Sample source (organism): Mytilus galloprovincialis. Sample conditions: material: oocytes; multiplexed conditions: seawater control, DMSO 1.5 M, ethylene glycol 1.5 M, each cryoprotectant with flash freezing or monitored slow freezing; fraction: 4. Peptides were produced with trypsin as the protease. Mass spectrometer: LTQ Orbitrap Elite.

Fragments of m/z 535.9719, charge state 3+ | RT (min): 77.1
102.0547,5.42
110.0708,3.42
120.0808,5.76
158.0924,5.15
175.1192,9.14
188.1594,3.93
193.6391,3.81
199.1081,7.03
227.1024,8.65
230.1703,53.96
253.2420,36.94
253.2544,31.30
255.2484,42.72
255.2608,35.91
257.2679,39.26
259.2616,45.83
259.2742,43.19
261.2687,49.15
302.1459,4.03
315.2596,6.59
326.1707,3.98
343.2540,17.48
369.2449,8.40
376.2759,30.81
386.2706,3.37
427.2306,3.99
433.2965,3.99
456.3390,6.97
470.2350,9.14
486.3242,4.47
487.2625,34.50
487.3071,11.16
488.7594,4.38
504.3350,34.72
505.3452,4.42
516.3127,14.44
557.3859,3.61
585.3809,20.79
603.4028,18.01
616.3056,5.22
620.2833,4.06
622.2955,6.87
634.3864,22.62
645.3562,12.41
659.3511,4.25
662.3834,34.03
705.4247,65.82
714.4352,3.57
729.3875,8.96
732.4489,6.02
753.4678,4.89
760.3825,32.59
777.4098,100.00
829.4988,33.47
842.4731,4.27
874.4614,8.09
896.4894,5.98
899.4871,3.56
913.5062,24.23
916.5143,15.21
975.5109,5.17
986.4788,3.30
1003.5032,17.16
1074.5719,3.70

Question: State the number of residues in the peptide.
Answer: Residues: 9.

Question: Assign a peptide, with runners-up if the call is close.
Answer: (tmt)-RFEDPEVQK(tmt)
How sure: confident

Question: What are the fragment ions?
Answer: 102.0547 (E immonium) | 120.0808 (F immonium) | 193.6391 (b1(2+)) | 230.1703 (cleaved tag) | 326.1707 (int. PEV) | 376.2759 (y1) | 386.2706 (b1) | 486.3242 (y2-H2O) | 487.3071 (y2-NH3) | 504.3350 (y2) | 505.3452 (a2) | 516.3127 (b2-NH3) | 603.4028 (y3) | 634.3864 (a3) | 645.3562 (b3-NH3) | 662.3834 (b3) | 714.4352 (y4-H2O) | 732.4489 (y4) | 760.3825 (b4-NH3) | 777.4098 (b4) | 829.4988 (y5) | 874.4614 (b5) | 975.5109 (a6) | 986.4788 (b6-NH3) | 1003.5032 (b6)